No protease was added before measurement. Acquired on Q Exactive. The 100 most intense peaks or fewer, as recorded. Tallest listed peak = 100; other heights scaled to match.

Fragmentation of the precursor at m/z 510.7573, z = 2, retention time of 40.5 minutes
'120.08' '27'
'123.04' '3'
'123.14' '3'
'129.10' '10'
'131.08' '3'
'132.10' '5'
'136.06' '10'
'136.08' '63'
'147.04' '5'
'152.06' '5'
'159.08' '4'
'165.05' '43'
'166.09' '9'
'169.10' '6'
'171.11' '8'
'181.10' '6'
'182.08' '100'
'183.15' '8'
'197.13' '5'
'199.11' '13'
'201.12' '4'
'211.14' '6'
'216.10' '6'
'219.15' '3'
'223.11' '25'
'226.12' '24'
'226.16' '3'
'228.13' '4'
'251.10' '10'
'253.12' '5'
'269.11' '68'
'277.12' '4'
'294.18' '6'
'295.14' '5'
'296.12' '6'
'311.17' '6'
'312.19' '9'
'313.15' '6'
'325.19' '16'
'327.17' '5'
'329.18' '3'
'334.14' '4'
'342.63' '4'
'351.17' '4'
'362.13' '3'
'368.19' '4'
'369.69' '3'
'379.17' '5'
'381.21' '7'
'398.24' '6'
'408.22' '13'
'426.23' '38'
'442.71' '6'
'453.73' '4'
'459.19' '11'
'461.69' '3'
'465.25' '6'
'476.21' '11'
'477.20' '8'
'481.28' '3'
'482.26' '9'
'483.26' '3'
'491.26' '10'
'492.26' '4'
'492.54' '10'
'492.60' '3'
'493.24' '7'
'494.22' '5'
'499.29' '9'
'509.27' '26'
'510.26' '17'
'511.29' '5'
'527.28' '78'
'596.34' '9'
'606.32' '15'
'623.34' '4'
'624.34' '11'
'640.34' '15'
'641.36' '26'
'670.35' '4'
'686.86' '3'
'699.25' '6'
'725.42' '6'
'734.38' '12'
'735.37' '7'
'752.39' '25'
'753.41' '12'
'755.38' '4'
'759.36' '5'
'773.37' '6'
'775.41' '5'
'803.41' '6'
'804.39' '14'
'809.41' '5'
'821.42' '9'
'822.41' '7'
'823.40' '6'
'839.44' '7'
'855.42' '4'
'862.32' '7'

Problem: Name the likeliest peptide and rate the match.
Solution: TPLNTPQSY
Confidence in the match: almost certain, 98%
Other candidates: none close

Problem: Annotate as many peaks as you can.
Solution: {"182.08": "y1", "527.28": "b5", "269.11": "y2", "136.08": "Y immonium", "426.23": "b4", "752.39": "b7", "226.12": "PQ internal", "325.19": "PLN internal", "606.32": "b6-H2O", "804.39": "y7-H2O", "199.11": "b2", "408.22": "b4-H2O", "734.38": "b7-H2O", "476.21": "y4-H2O", "624.34": "b6", "251.10": "y2-H2O", "821.42": "b8-H2O", "312.19": "b3", "499.29": "a5", "596.34": "a6", "183.15": "PL-CO internal", "477.20": "y4-NH3", "171.11": "a2", "735.37": "b7-NH3", "311.17": "LNT-H2O internal", "313.15": "NTP internal", "211.14": "PL internal", "216.10": "NT internal", "294.18": "b3-H2O", "398.24": "a4", "181.10": "b2-H2O", "295.14": "NTP-H2O internal", "494.22": "y4", "327.17": "TPQ internal", "228.13": "LN internal", "329.18": "LNT internal"}

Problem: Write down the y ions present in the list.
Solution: y1, y2 and y4.

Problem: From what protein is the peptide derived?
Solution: Protein THEMIS2 (THEMIS2, Q5TEJ8), residues 82 to 90.

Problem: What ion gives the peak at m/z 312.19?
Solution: Assignment for m/z 312.19: b3, i.e. the first 3 residues (TPL), charge 1+.